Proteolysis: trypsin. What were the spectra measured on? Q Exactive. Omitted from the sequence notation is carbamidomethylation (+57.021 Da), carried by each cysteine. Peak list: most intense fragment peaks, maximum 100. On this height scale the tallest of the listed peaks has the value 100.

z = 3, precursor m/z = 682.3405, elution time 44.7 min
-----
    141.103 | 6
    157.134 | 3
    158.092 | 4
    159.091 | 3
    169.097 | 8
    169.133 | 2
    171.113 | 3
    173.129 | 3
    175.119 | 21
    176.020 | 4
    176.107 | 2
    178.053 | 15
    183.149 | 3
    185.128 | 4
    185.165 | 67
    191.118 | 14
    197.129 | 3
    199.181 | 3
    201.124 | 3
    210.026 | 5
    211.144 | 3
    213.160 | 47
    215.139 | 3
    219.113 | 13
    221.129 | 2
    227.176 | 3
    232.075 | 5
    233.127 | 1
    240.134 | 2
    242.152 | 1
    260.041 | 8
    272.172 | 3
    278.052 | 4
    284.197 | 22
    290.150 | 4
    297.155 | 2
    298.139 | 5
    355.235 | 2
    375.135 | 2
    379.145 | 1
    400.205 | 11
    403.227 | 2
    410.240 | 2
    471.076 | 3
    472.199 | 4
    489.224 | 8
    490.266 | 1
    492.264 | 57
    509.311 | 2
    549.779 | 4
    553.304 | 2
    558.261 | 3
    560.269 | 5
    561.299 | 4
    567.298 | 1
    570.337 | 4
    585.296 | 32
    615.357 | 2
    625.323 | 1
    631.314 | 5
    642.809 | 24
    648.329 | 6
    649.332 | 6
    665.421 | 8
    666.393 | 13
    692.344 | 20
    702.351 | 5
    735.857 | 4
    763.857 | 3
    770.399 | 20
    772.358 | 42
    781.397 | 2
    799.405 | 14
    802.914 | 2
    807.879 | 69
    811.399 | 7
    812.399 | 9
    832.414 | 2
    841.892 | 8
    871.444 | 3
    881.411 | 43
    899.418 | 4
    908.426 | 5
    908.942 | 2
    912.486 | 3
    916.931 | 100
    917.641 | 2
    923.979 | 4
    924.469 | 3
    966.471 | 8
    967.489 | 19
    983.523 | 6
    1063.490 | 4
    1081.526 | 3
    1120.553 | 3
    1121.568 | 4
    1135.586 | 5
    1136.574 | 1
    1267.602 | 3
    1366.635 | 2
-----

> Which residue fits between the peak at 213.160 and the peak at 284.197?
Measured gap 71.037 versus residue mass 71.037: a match to alanine (A).

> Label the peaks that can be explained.
175.119 is y1 +R | 489.224 is y4 +PCG | 770.399 is y7 +PLA | 983.523 is y9 +GR | 492.264 is y9++ | 549.779 is y10++ +D | 585.296 is y11++ +A | 642.809 is y12++ +D | 692.344 is y13++ +V | 772.358 is y14++ +C | 807.879 is y15++ +A | 881.411 is y16++ +F | 916.931 is y17++ +A | 966.471 is y18++ +V | 213.160 is b2 +LV | 284.197 is b3 +A | 158.092 is y1-NH3 | 472.199 is y4-NH3 | 1081.526 is y10-NH3 | 908.426 is y17-NH3++ | 185.165 is a2 | 141.103 is int(AP-CO) | 157.134 is int(LA-CO) | 169.097 is int(AP) | 171.113 is int(VA) | 183.149 is int(PL-CO) | 185.128 is int(LA) | 191.118 is int(AF-CO) | 211.144 is int(PL) | 219.113 is int(AF) | 232.075 is int(AC) | 290.150 is int(AFA) | 375.135 is int(CVD) | 379.145 is int(FAC)

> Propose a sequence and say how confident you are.
LVAFACVDADGRPLAPCGR, secure, 99%
Likely interfering peptide: QILPYPAEPAPAPAAGAQER (3+), giving 242.152 is b2 | 355.235 is b3 | 631.314 is y6 | 702.351 is y7 | 799.405 is y8 | 912.486 is b8 | 1135.586 is y12